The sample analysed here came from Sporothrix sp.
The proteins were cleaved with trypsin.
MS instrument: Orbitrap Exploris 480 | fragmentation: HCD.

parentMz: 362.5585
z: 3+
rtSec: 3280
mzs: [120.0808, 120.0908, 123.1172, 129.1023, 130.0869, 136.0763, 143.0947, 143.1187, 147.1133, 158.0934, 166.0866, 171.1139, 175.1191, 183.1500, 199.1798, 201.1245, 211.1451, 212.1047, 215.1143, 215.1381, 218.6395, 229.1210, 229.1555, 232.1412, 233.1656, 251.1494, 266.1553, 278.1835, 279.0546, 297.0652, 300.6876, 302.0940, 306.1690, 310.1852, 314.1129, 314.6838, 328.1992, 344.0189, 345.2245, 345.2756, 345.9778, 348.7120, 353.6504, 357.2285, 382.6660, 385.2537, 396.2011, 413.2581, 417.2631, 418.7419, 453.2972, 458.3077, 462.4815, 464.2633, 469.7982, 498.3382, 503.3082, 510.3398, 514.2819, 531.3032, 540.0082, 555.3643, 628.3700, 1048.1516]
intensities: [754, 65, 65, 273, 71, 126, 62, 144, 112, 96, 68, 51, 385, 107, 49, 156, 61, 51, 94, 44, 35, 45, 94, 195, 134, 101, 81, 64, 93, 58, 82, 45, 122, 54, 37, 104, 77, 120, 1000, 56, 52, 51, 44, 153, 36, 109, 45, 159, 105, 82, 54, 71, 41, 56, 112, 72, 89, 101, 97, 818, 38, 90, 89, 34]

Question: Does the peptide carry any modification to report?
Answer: None.

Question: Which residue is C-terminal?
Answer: R (arginine).

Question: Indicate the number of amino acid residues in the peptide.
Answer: It has 9 residues.

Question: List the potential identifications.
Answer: FIRNPLLGR - 0.99

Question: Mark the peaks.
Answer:
y3	345.2245
b4	531.3032
imm. F	120.0808
y1	175.1191
y2	232.1412
y7^2	413.2581
internal LG-CO	143.1187
a2	233.1656
b5-NH3^2	306.1690
y8^2	469.7982
internal PL-CO	183.1500
b3	417.2631
b5^2	314.6838
b4-NH3	514.2819
y1-NH3	158.0934
y2-NH3	215.1143
y5	555.3643
a4	503.3082
b4^2	266.1553
y3-NH3	328.1992
y4	458.3077
y5^2	278.1835
internal PL	211.1451
internal NP	212.1047
internal LG	171.1139